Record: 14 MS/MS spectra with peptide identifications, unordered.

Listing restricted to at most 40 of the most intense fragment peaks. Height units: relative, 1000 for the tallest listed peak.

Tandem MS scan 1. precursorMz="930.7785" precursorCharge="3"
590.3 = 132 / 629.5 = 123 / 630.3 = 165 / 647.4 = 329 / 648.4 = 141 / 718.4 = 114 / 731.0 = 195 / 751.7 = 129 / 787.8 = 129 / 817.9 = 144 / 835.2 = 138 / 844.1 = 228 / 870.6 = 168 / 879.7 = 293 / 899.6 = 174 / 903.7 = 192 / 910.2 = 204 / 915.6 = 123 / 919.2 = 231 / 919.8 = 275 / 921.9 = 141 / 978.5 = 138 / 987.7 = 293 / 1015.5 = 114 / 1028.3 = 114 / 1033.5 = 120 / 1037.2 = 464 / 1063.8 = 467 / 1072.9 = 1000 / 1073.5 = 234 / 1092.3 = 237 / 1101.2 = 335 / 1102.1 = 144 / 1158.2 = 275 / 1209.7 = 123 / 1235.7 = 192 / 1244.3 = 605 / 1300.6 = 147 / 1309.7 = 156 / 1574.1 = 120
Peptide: TM(+15.99)QTTVHDNDTVTIIATDVAGNTAER (strong)
Fragment ions:
- 590.3: y5
- 647.4: y6
- 718.4: y7
- 1033.5: y10
- 731.0: b13++
- 787.8: b14++
- 844.1: b15++
- 879.7: b16++
- 987.7: b18++
- 1037.2: b19++
- 1072.9: b20++
- 1101.2: b21++
- 1158.2: b22++
- 1244.3: b24++
- 630.3: y6-NH3
- 1015.5: y10-H2O
- 870.6: b16-H2O++
- 978.5: b18-H2O++
- 1028.3: b19-H2O++
- 1063.8: b20-H2O++
- 648.4: y6 13C

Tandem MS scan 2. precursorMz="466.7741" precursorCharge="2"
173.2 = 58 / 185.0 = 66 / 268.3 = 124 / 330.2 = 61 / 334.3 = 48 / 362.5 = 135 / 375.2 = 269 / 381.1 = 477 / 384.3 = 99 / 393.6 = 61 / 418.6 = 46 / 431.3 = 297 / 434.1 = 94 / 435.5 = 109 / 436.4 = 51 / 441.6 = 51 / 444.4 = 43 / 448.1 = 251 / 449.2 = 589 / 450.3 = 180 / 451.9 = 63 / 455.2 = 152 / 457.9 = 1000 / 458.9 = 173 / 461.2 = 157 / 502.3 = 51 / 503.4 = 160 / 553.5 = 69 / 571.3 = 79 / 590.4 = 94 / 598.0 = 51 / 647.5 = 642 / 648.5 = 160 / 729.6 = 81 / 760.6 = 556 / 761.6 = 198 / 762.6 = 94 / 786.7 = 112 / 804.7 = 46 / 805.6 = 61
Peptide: ATIGEVSKK (very strong)
Fragment ions:
- 362.5: y3
- 461.2: y4
- 590.4: y5
- 647.5: y6
- 760.6: y7
- 381.1: y7++
- 431.3: y8++
- 173.2: b2
- 571.3: b6
- 786.7: b8
- 268.3: b3-H2O
- 553.5: b6-H2O
- 457.9: p-H2O++
- 648.5: y6 13C
- 761.6: y7 13C

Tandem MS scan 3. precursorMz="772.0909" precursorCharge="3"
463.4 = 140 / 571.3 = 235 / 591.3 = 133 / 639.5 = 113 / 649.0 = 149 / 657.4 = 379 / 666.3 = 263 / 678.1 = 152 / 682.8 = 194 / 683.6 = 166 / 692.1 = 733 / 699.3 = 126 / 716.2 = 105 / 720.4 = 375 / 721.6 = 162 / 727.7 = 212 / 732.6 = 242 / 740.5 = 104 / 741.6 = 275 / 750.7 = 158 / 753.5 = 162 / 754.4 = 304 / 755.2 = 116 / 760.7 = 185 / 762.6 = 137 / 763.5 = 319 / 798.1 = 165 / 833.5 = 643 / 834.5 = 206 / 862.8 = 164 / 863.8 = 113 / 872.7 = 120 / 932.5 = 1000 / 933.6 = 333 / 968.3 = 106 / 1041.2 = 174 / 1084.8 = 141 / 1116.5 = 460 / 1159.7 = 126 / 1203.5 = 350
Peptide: TVKLESLQQQNIVIEQTQSK (strong)
Fragment ions:
- 463.4: y4
- 591.3: y5
- 720.4: y6
- 833.5: y7
- 932.5: y8
- 1159.7: y10
- 872.7: y15++
- 571.3: b5
- 692.1: b12++
- 741.6: b13++
- 798.1: b14++
- 862.8: b15++
- 1041.2: b18++
- 1084.8: b19++
- 753.5: b7-H2O
- 754.4: b7-NH3
- 732.6: b13-H2O++ or y19-H2O+++
- 721.6: y6 13C
- 755.2: b7-NH3 13C
- 834.5: y7 13C
- 933.6: y8 13C

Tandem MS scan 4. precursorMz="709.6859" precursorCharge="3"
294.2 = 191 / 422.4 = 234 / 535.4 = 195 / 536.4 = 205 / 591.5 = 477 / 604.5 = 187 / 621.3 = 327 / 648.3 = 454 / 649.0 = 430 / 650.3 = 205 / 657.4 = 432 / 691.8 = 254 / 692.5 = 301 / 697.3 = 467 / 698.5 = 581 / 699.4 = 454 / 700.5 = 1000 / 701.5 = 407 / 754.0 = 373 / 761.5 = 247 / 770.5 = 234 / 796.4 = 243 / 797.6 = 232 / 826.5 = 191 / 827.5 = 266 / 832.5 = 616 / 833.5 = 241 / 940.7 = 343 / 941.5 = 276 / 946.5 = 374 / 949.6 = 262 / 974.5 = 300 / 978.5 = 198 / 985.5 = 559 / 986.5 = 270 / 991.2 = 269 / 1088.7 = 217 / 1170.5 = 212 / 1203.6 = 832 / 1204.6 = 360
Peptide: VFETELINPVSNYSQQMK (strong)
Fragment ions:
- 621.3: y5
- 985.5: y8
- 591.5: y10++
- 648.3: y11++
- 761.5: y13++
- 832.5: b7
- 946.5: b8
- 754.0: b13++
- 991.2: b17++
- 833.5: b7 13C
- 986.5: y8 13C

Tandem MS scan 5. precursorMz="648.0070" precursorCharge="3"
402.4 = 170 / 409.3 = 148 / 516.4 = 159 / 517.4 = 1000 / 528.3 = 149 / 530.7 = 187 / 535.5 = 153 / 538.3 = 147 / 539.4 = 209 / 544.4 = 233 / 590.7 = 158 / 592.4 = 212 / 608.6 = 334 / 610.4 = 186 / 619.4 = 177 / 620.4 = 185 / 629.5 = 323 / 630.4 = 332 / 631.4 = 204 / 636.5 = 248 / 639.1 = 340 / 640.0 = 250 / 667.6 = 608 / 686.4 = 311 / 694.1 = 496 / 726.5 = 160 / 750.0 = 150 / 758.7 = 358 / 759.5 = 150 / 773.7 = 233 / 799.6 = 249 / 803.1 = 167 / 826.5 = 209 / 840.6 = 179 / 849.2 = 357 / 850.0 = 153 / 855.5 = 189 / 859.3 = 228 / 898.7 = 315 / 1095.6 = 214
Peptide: EALLEGLEEGQEIEGVVK (strong)
Fragment ions:
- 402.4: y4
- 773.7: y7
- 544.4: y10++
- 608.6: y11++
- 694.1: y13++
- 758.7: y14++
- 726.5: b7
- 855.5: b8
- 799.6: b15++
- 849.2: b16++
- 898.7: b17++
- 409.3: b4-H2O
- 538.3: b5-H2O
- 528.3: a5

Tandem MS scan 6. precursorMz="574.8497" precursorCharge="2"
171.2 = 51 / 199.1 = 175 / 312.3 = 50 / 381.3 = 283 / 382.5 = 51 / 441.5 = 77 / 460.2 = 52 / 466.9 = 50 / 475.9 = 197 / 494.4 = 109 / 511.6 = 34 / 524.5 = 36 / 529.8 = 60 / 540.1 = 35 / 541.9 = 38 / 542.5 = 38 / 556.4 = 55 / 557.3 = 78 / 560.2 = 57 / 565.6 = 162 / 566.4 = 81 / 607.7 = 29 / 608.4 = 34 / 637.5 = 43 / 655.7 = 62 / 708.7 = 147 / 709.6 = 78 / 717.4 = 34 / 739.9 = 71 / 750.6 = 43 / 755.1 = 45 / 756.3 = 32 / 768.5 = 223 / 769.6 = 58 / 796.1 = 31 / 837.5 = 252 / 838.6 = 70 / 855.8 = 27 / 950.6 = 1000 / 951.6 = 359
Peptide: VVLETLLSFK (very strong)
Fragment ions:
- 381.3: y3
- 494.4: y4
- 708.7: y6
- 837.5: y7
- 950.6: y8
- 475.9: y8++
- 199.1: b2
- 312.3: b3
- 441.5: b4
- 542.5: b5
- 768.5: b7
- 524.5: b5-H2O
- 637.5: b6-H2O
- 750.6: b7-H2O
- 171.2: a2
- 565.6: p-H2O++
- 382.5: y3 13C
- 709.6: y6 13C
- 769.6: b7 13C
- 838.6: y7 13C
- 951.6: y8 13C

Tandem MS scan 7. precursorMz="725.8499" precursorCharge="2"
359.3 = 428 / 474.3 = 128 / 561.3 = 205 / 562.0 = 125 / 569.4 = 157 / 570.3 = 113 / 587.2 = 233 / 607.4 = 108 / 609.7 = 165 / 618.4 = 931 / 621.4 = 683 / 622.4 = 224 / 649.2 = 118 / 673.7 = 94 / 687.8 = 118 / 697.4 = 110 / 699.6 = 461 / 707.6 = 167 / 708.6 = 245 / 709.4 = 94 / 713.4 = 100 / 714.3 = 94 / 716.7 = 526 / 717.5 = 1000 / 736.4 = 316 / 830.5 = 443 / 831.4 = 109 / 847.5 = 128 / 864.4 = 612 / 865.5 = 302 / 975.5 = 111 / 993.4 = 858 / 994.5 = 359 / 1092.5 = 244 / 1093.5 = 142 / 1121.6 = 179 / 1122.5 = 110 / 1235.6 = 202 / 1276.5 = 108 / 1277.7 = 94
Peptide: SQNKEQDFDAIR (very strong)
Fragment ions:
- 359.3: y3
- 474.3: y4
- 621.4: y5
- 736.4: y6
- 864.4: y7
- 993.4: y8
- 1121.6: y9
- 561.3: y9++
- 1235.6: y10
- 618.4: y10++
- 587.2: b5
- 830.5: b7
- 1092.5: b9
- 1276.5: b11
- 847.5: y7-NH3
- 975.5: y8-H2O
- 569.4: b5-H2O
- 697.4: b6-H2O
- 716.7: p-H2O++
- 622.4: y5 13C
- 831.4: b7 13C
- 865.5: y7 13C
- 994.5: y8 13C
- 1093.5: b9 13C
- 1122.5: y9 13C
- 1277.7: b11 13C

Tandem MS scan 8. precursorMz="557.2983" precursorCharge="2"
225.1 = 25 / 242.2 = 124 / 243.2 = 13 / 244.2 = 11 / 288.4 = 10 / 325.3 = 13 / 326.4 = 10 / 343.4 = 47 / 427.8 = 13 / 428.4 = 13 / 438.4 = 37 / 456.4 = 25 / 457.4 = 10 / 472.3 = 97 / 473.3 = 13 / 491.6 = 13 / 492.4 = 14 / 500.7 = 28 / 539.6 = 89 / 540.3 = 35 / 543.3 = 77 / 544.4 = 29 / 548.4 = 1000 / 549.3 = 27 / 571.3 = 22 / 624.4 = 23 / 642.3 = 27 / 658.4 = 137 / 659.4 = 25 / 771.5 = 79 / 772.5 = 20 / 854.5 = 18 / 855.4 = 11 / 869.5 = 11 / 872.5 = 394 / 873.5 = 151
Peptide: IQTLDAPAER (very strong)
Fragment ions:
- 472.3: y4
- 658.4: y6
- 771.5: y7
- 872.5: y8
- 500.7: y9++
- 242.2: b2
- 343.4: b3
- 456.4: b4
- 571.3: b5
- 642.3: b6
- 225.1: b2-NH3
- 438.4: b4-H2O
- 624.4: b6-H2O
- 548.4: p-H2O++
- 457.4: b4 13C
- 473.3: y4 13C
- 659.4: y6 13C
- 772.5: y7 13C
- 873.5: y8 13C

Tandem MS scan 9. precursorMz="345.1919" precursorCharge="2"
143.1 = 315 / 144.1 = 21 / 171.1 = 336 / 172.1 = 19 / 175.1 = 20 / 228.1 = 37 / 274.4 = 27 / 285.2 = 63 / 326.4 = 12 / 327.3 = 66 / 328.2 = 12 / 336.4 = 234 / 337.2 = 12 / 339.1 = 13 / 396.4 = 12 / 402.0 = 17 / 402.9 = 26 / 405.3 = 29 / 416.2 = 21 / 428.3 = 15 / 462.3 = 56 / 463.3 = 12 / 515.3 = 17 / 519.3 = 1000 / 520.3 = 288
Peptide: GLGGMVR (very strong)
Fragment ions:
- 175.1: y1
- 274.4: y2
- 405.3: y3
- 462.3: y4
- 519.3: y5
- 171.1: b2
- 228.1: b3
- 285.2: b4
- 416.2: b5
- 515.3: b6
- 143.1: a2
- 336.4: p-H2O++
- 463.3: y4 13C
- 520.3: y5 13C

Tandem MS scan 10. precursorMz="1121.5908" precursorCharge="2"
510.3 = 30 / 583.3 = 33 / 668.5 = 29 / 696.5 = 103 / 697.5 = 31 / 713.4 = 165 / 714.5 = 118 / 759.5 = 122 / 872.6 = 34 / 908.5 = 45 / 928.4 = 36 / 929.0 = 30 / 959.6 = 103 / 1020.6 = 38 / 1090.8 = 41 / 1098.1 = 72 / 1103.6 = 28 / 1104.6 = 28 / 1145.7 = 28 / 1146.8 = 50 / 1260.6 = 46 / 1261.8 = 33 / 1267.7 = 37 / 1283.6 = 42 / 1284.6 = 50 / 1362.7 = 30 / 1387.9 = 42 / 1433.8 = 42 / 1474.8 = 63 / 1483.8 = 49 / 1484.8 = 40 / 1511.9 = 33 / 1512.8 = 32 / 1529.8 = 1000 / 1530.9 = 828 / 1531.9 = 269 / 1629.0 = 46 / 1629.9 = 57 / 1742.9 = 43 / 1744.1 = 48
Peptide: AWEINVPATDSVSITAGNVVAK (strong)
Fragment ions:
- 759.5: y8
- 872.6: y9
- 959.6: y10
- 1145.7: y12
- 1260.6: y13
- 1529.8: y16
- 1629.0: y17
- 1742.9: y18
- 713.4: b6
- 1283.6: b12
- 1483.8: b14
- 1511.9: y16-H2O
- 696.5: b6-NH3
- 697.5: b6-NH3 13C
- 1261.8: y13 13C
- 1484.8: b14 13C
- 1530.9: y16 13C
- 1629.9: y17 13C
- 1744.1: y18 13C

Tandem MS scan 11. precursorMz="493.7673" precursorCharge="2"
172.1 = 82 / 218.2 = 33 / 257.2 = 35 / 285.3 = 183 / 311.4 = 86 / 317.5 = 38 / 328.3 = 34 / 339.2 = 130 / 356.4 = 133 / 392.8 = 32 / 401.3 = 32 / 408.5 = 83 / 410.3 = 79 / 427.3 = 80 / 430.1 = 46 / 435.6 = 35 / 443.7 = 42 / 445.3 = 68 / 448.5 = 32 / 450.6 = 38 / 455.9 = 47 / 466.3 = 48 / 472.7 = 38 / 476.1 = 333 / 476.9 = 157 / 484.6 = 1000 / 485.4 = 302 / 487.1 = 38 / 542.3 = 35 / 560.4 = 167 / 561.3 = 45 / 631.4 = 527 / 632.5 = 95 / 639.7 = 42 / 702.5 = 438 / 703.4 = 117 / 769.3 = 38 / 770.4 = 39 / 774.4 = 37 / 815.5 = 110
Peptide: GNLAADGAVAK (very strong)
Fragment ions:
- 218.2: y2
- 445.3: y5
- 560.4: y6
- 631.4: y7
- 702.5: y8
- 815.5: y9
- 408.5: y9++
- 172.1: b2
- 285.3: b3
- 356.4: b4
- 427.3: b5
- 542.3: b6
- 769.3: b9
- 339.2: b4-NH3
- 410.3: b5-NH3
- 257.2: a3
- 328.3: a4
- 484.6: p-H2O++
- 561.3: y6 13C
- 632.5: y7 13C
- 703.4: y8 13C

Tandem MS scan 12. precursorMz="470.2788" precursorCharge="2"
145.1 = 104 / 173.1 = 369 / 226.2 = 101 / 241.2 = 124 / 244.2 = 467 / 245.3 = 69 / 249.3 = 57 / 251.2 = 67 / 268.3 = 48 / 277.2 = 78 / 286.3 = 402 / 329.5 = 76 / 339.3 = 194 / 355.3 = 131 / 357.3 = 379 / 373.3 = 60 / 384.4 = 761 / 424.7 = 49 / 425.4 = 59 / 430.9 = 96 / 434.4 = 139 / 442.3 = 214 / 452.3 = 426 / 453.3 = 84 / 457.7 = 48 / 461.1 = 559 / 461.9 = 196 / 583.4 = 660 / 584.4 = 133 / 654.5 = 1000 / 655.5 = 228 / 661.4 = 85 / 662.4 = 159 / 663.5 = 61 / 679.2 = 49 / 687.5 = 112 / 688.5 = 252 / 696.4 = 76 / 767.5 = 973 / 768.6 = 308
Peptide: TALALPEPK (very strong)
Fragment ions:
- 244.2: y2
- 373.3: y3
- 583.4: y5
- 654.5: y6
- 767.5: y7
- 384.4: y7++
- 173.1: b2
- 286.3: b3
- 357.3: b4
- 696.4: b7
- 226.2: y2-H2O
- 355.3: y3-H2O
- 268.3: b3-H2O
- 339.3: b4-H2O
- 452.3: b5-H2O
- 145.1: a2
- 442.3: a5
- 461.1: p-H2O++
- 584.4: y5 13C
- 655.5: y6 13C
- 768.6: y7 13C

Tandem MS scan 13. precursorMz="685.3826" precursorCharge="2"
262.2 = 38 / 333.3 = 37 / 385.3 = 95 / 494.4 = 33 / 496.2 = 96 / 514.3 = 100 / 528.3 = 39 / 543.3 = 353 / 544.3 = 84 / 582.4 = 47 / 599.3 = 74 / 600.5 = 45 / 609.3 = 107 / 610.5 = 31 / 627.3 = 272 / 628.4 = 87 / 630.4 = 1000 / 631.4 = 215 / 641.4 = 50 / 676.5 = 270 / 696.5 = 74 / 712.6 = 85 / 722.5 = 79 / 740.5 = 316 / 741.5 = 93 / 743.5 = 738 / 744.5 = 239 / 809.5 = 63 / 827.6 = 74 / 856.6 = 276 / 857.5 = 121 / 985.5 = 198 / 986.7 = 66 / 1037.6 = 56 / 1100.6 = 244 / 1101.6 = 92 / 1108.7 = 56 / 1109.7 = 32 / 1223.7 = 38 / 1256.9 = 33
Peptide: LGVDEILSPLADK (very strong)
Fragment ions:
- 262.2: y2
- 333.3: y3
- 543.3: y5
- 630.4: y6
- 743.5: y7
- 856.6: y8
- 985.5: y9
- 1100.6: y10
- 1256.9: y12
- 385.3: b4
- 514.3: b5
- 627.3: b6
- 740.5: b7
- 827.6: b8
- 1037.6: b10
- 1108.7: b11
- 1223.7: b12
- 496.2: b5-H2O
- 609.3: b6-H2O
- 722.5: b7-H2O
- 809.5: b8-H2O
- 599.3: a6
- 676.5: p-H2O++
- 544.3: y5 13C
- 610.5: b6-H2O 13C
- 628.4: b6 13C
- 631.4: y6 13C
- 741.5: b7 13C
- 744.5: y7 13C
- 857.5: y8 13C
- 986.7: y9 13C
- 1101.6: y10 13C
- 1109.7: b11 13C

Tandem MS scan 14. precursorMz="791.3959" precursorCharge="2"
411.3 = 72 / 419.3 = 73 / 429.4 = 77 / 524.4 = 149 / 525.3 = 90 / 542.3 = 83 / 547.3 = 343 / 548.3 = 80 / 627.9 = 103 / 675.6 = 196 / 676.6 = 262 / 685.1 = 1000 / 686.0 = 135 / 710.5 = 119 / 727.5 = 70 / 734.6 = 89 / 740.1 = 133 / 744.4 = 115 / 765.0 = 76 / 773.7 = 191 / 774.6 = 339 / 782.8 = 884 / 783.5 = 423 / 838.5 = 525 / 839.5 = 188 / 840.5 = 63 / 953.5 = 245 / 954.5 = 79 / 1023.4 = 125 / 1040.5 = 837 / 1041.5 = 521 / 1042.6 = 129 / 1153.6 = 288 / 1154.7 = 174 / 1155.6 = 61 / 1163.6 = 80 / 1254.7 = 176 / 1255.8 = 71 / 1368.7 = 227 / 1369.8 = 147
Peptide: NVNTLSDYKGASNAK (very strong)
Fragment ions:
- 419.3: y4
- 547.3: y6
- 675.6: y7
- 838.5: y8
- 953.5: y9
- 1040.5: y10
- 1153.6: y11
- 1254.7: y12
- 627.9: y12++
- 1368.7: y13
- 685.1: y13++
- 734.6: y14++
- 429.4: b4
- 542.3: b5
- 744.4: b7
- 1163.6: b11
- 1023.4: y10-NH3
- 411.3: b4-H2O
- 524.4: b5-H2O
- 727.5: b7-NH3
- 782.8: p-H2O++
- 548.3: y6 13C
- 839.5: y8 13C
- 954.5: y9 13C
- 1041.5: y10 13C
- 1154.7: y11 13C
- 1255.8: y12 13C
- 1369.8: y13 13C

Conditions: Species in the dataset: Bathymodiolus thermophilus and Bathymodiolus azoricus. Sample conditions: material: gill tissue. Digested with trypsin. Low-resolution MS/MS; allow 0.5 m/z on fragment masses.